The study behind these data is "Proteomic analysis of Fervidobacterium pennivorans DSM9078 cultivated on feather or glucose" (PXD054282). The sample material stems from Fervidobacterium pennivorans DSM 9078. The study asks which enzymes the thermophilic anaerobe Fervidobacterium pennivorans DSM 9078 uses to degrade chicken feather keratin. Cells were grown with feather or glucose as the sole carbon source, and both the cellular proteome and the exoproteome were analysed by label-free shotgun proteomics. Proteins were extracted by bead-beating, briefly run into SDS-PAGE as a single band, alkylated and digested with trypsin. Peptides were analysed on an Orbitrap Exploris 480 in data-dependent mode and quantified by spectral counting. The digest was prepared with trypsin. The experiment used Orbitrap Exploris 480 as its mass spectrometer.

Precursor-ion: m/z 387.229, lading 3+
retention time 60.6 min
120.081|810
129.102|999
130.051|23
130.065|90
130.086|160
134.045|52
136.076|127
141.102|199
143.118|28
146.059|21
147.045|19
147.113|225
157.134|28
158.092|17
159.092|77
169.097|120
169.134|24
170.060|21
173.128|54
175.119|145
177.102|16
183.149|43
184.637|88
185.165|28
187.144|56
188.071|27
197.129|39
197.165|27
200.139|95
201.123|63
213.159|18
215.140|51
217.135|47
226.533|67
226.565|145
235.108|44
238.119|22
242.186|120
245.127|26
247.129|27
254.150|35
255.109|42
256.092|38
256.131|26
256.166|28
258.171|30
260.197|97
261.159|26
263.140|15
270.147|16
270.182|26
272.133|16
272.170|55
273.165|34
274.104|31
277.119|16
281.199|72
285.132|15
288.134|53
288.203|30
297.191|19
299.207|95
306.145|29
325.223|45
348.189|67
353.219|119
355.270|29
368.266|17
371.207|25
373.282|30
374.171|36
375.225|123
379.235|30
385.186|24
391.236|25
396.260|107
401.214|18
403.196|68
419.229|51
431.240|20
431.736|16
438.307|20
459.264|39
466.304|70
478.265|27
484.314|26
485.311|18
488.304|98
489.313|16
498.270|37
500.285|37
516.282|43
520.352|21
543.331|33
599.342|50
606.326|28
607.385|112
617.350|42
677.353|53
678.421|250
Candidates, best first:
1) GKIMLEDLLK (prob. 0.99)
Modified residues: none; Formula: C52H94N12O15S; Theoretical neutral mass: 1158.6682 Da; Matched intensity: 36%; Bonds covered: 6 of 9; From protein: Dipeptidyl aminopeptidase/acylaminoacyl peptidase (Ferpe_1527, H9UDK2); Residues: 2-11; Species: Fervidobacterium pennivorans; Neutral mass: 1158.665 Da
Peak identities: 129.102 is y1-H2O, 130.086 is y1-NH3, 141.102 is b3-H2O++, 147.113 is y1, 169.097 is b2-NH3, 187.144 is y3++, 242.186 is y2-H2O, 260.197 is y2, 272.170 is b5++, 281.199 is b3-H2O, 299.207 is b3, 355.270 is y3-H2O, 373.282 is y3, 431.240 is y7++, 488.304 is y4, 543.331 is b5, 599.342 is y5-H2O, 617.350 is y5